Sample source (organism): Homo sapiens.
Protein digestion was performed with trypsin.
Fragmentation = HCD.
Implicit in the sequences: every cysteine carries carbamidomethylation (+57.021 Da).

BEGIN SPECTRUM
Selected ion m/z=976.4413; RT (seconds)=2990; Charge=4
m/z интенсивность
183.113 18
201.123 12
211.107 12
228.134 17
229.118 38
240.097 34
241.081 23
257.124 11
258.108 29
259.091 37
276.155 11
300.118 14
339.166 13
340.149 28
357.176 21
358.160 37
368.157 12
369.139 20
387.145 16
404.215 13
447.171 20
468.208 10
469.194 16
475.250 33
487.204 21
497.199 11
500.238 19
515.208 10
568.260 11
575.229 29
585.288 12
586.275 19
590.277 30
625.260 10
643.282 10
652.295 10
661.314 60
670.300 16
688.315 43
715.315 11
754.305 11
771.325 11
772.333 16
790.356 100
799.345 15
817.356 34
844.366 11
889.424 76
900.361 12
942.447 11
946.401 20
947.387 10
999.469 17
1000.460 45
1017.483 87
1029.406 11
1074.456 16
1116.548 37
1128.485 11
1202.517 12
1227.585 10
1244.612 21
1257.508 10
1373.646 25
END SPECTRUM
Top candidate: STEEQLEEQQQQEEEVEEVEVEQVQVEADAQEK (confidence 0.99)
Mods: none | Molecular formula: C159H252N42O72 | Calculated monoisotopic mass: 3901.7349 Da | Precursor mass error: +0.3 ppm | Cleavages seen: 18 of 32 | Source protein: BTB/POZ domain-containing protein KCTD17 (KCTD17, Q8N5Z5) | Location: 205-237 | Observed mass: 3901.736 Da | Residues the ladder does not order: S1-E4, Q11-V21, E32-K33
Explained peaks: {"201.123": "EV-CO internal", "211.107": "EV-H2O internal", "228.134": "QV internal", "229.118": "EV internal", "240.097": "EQ-H2O internal", "241.081": "EE-H2O internal", "257.124": "QQ internal", "258.108": "EQ internal", "259.091": "EE internal", "276.155": "y2", "300.118": "b3-H2O", "339.166": "VEQ-H2O internal", "340.149": "EEV-H2O internal", "357.176": "VEQ internal", "358.160": "EEV internal", "404.215": "y3", "447.171": "b4", "475.250": "y4", "487.204": "EEEV internal", "500.238": "y9-H2O²⁺", "515.208": "EEQQ internal", "575.229": "b5", "590.277": "y5", "661.314": "y6", "670.300": "b6-H2O", "688.315": "b6", "790.356": "y7", "799.345": "b7-H2O", "817.356": "b7", "889.424": "y8", "946.401": "b8", "999.469": "y9-H2O", "1000.460": "y9-NH3", "1017.483": "y9", "1074.456": "b9", "1116.548": "y10", "1202.517": "b10", "1227.585": "y11-NH3", "1244.612": "y11", "1373.646": "y12"}